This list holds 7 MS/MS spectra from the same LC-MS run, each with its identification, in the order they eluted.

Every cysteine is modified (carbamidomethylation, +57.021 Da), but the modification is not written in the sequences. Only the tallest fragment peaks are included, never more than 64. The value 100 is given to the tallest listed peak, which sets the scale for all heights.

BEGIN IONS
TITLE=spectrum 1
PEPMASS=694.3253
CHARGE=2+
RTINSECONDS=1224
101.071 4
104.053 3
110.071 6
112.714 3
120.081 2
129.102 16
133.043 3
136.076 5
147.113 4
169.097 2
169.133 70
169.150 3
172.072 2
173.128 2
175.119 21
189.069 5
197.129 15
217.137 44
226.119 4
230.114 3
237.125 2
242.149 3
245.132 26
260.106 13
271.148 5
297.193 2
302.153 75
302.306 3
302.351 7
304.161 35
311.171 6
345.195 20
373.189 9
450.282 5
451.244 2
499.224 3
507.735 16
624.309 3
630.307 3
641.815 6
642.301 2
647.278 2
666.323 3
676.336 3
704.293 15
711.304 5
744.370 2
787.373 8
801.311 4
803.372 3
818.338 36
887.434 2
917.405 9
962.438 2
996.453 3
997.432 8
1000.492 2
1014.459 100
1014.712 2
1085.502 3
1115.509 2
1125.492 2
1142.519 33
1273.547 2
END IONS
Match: LMGAPVNGNNDER via the M+1 peak
Match probability: 0.99
Lower-ranked matches: -
Calculated monoisotopic mass: 1385.6358 Da
Annotated peaks: 104.053 immonium M | 169.097 internal-AP | 169.133 internal-PV-CO | 172.072 internal-NG | 175.119 y1 | 189.069 internal-MG | 197.129 internal-PV | 217.137 a2 | 226.119 internal-GAP | 245.132 b2 | 260.106 internal-MGA | 302.153 b3 | 304.161 y2 | 311.171 internal-PVN | 345.195 a4 | 373.189 b4 | 499.224 y9-NH3^2+ | 507.735 y9^2+ | 647.278 y5 | 666.323 b7-NH3 | 704.293 y6 | 801.311 y7-NH3 | 818.338 y7 | 917.405 y8 | 996.453 y9-H2O | 997.432 y9-NH3 | 1014.459 y9 | 1085.502 y10 | 1125.492 y11-NH3 | 1142.519 y11 | 1273.547 y12

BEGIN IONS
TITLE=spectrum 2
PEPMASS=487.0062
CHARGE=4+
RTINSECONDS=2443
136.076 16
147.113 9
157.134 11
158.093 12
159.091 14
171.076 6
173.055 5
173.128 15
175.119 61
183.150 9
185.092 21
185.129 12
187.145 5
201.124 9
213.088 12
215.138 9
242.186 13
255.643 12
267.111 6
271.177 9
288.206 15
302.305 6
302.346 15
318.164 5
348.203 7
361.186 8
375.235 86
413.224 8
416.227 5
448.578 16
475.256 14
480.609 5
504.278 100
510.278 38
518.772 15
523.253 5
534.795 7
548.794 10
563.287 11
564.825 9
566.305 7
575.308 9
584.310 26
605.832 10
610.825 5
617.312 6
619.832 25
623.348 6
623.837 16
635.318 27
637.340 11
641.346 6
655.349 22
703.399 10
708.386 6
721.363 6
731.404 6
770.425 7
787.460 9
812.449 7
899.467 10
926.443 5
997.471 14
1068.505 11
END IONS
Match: LKDGSTPLHFAAAMESLR via the M+1 peak
Match probability: 0.99
Lower-ranked matches: -
Calculated monoisotopic mass: 1942.9935 Da
Annotated peaks: 158.093 y1-NH3 | 173.055 internal-DG | 173.128 internal-SL-CO | 175.119 y1 | 201.124 internal-SL | 242.186 b2 | 271.177 y2-NH3 | 288.206 y2 | 318.164 y5^2+ | 348.203 internal-PLH | 361.186 internal-FAAA | 375.235 y3 | 475.256 b9^2+ | 504.278 y4 | 548.794 b10^2+ | 566.305 internal-PLHFA | 575.308 b11-H2O^2+ | 584.310 b11^2+ | 610.825 b12-H2O^2+ | 617.312 y5-H2O | 619.832 b12^2+ | 635.318 y5 | 655.349 b13^2+ | 812.449 b8

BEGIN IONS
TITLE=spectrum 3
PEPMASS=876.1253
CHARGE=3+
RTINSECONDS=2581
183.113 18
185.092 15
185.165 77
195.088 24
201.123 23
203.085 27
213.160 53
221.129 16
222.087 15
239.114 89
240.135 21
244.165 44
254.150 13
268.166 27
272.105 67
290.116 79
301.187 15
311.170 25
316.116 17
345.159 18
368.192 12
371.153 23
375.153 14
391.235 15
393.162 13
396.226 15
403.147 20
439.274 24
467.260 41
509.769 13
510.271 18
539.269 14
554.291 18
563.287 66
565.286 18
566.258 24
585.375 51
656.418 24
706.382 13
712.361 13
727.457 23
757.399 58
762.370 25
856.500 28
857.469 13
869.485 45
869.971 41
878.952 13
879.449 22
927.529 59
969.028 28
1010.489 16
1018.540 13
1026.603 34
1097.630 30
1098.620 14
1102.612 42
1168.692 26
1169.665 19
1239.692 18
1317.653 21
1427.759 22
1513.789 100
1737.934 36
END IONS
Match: MASMPAVGAAPAAASTAAAVAEAAPAAAKK via the M+2 peak
Match probability: 0.99
Lower-ranked matches: -
Calculated monoisotopic mass: 2623.3462 Da
Annotated peaks: 203.085 b2 | 240.135 internal-AAP | 268.166 internal-PAV | 272.105 b3-H2O | 290.116 b3 | 311.170 internal-AAPA | 396.226 internal-PAVGA | 403.147 b4-H2O | 467.260 internal-PAVGAA | 585.375 y6 | 656.418 y7 | 727.457 y8 | 856.500 y9 | 869.485 y20^2+ | 927.529 y10 | 969.028 y23^2+ | 1018.540 y24^2+ | 1026.603 y11 | 1097.630 y12 | 1102.612 y26^2+ | 1239.692 y14 | 1427.759 y16 | 1737.934 y20

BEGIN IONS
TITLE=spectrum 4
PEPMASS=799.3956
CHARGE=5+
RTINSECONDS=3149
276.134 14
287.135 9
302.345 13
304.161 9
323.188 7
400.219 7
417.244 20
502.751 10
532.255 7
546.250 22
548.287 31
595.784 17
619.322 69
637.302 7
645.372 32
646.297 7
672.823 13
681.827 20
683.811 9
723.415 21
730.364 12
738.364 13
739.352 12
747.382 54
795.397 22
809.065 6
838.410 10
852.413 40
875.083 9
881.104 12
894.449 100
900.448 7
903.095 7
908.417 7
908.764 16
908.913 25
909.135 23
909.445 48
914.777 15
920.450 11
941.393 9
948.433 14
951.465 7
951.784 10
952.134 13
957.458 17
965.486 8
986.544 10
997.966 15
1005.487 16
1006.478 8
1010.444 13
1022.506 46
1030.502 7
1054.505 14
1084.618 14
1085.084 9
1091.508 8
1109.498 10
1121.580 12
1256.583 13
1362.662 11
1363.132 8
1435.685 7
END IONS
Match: MLDEHITNHVTALNNLIEQHTSETQVQFQAMLER via the M+2 peak
Match probability: 0.98
Lower-ranked matches: -
Calculated monoisotopic mass: 3989.9364 Da
Annotated peaks: 276.134 internal-QF | 287.135 y2-NH3 | 304.161 y2 | 400.219 y3-NH3 | 417.244 y3 | 502.751 y8-H2O^2+ | 546.250 b9^2+ | 548.287 y4 | 595.784 b10^2+ | 619.322 y5 | 637.302 b11-H2O^2+ | 646.297 b11^2+ | 672.823 b12-H2O^2+ | 681.827 b12^2+ | 730.364 y6-NH3 | 738.364 b13^2+ | 739.352 b6 | 747.382 y6 | 795.397 b14^2+ | 809.065 b21^3+ | 852.413 b15^2+ | 881.104 b23^3+ | 894.449 y7 | 900.448 b16-NH3^2+ | 914.777 b24^3+ | 957.458 b25^3+ | 965.486 b17^2+ | 1005.487 y8-NH3 | 1022.506 y8 | 1091.508 b9 | 1121.580 y9 | 1362.662 b12 | 1363.132 b24-NH3^2+ | 1435.685 b25^2+

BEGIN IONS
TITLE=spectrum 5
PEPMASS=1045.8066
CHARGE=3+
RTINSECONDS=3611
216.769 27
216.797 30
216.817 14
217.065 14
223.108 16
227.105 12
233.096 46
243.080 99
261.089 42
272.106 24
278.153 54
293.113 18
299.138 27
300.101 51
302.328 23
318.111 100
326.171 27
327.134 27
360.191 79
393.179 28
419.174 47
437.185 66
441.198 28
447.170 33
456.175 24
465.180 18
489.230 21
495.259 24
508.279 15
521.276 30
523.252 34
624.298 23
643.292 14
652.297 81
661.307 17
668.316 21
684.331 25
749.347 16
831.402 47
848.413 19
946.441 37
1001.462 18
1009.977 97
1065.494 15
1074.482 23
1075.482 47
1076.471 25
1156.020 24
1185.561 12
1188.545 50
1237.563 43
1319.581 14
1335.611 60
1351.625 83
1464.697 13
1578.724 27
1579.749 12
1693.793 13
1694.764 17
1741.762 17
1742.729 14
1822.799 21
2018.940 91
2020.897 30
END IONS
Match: EMGFPVYYEPVEDNIYLEDFYKDMK via the M+1 peak
Match probability: 0.99
Lower-ranked matches: -
Calculated monoisotopic mass: 3133.3977 Da
Annotated peaks: 233.096 a2 | 243.080 b2-H2O | 261.089 b2 | 278.153 y2 | 293.113 internal-YE | 299.138 internal-YY-CO | 300.101 b3-H2O | 318.111 b3 | 326.171 internal-EPV | 327.134 internal-YY | 360.191 internal-PVY | 393.179 y3 | 437.185 a4 | 441.198 internal-PVED | 447.170 b4-H2O | 456.175 internal-YYE | 465.180 b4 | 489.230 internal-YEPV | 521.276 y4 | 523.252 internal-PVYY | 643.292 b6-H2O | 652.297 internal-PVYYE | 661.307 b6 | 684.331 y5 | 749.347 internal-PVYYEP | 831.402 y6 | 946.441 y7 | 1001.462 y16-NH3^2+ | 1009.977 y16^2+ | 1065.494 y17-H2O^2+ | 1074.482 y17^2+ | 1075.482 y8 | 1156.020 y18^2+ | 1188.545 y9 | 1237.563 y19^2+ | 1335.611 y21^2+ | 1351.625 y10 | 1464.697 y11 | 1578.724 y12 | 1693.793 y13 | 1822.799 y14 | 2018.940 y16

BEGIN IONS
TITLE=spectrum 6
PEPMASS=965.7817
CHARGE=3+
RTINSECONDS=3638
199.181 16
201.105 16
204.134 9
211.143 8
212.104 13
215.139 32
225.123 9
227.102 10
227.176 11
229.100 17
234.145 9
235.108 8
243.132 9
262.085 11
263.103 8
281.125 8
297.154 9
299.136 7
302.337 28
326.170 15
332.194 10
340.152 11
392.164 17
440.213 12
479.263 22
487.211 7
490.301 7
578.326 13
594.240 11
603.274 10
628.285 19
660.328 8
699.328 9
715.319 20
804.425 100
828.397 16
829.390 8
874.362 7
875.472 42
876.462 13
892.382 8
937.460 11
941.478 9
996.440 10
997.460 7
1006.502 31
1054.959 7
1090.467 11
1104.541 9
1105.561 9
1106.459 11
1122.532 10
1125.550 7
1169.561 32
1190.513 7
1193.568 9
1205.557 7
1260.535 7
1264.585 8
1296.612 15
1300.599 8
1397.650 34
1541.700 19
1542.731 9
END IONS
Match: EIDFDNSAM[Oxidation]TLVGSPMYMAPEVFQGK via the M+2 peak
Match probability: 0.99
Lower-ranked matches: -
Calculated monoisotopic mass: 2892.3020 Da
Annotated peaks: 201.105 internal-PM-CO | 204.134 y2 | 215.139 a2 | 225.123 b2-H2O | 227.102 internal-PE | 229.100 internal-PM | 235.108 internal-DF-CO | 243.132 b2 | 263.103 internal-DF | 326.170 internal-PEV | 332.194 y3 | 340.152 b3-H2O | 392.164 internal-PMY | 479.263 y4 | 487.211 b4-H2O | 578.326 y5 | 594.240 internal-PMYMA | 699.328 y12^2+ | 804.425 y7 | 874.362 b8-H2O | 875.472 y8 | 892.382 b8 | 1006.502 y9 | 1169.561 y10 | 1300.599 y11 | 1397.650 y12 | 1541.700 y14

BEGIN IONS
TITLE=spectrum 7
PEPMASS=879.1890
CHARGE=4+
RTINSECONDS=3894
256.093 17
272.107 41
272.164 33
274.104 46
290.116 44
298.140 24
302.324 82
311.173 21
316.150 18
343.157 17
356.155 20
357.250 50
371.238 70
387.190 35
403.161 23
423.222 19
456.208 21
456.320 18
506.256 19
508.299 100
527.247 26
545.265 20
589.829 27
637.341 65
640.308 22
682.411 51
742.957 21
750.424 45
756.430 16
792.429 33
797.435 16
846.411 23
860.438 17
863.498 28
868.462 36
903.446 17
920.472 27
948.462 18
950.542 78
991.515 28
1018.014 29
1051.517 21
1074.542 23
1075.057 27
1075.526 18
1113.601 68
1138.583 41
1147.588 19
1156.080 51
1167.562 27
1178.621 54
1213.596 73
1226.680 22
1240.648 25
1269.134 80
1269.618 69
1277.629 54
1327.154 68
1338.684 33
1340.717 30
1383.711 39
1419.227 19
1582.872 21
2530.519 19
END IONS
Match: AMSADSLALVQDYLDAEHELNLYSLIEHPVR via the M+1 peak
Match probability: 0.99
Lower-ranked matches: -
Calculated monoisotopic mass: 3511.7293 Da
Annotated peaks: 256.093 internal-SAD-H2O | 272.107 b3-H2O | 274.104 internal-SAD | 290.116 b3 | 298.140 internal-DSL-H2O | 316.150 internal-DSL | 343.157 internal-VQD | 371.238 y3 | 508.299 y4 | 637.341 y5 | 750.424 y6 | 863.498 y7 | 950.542 y8 | 1018.014 y17^2+ | 1051.517 y27^3+ | 1074.542 y18^2+ | 1113.601 y9 | 1147.588 y19-NH3^2+ | 1156.080 y19^2+ | 1213.596 y20^2+ | 1226.680 y10 | 1269.134 y21-NH3^2+ | 1277.629 y21^2+ | 1327.154 y22^2+ | 1340.717 y11 | 1383.711 y23^2+ | 1419.227 y24^2+ | 1582.872 y13

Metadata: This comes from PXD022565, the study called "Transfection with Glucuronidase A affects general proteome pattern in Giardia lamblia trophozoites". Species: Giardia duodenalis assemblage B. Recorded for this sample: strain: WBC6; material: trophozoites; genotype: wild type (untransfected); medium: modified TYI-S-33. Digestion of the proteins employed trypsin. The spectra come from Q Exactive HF, and fragmentation was by HCD.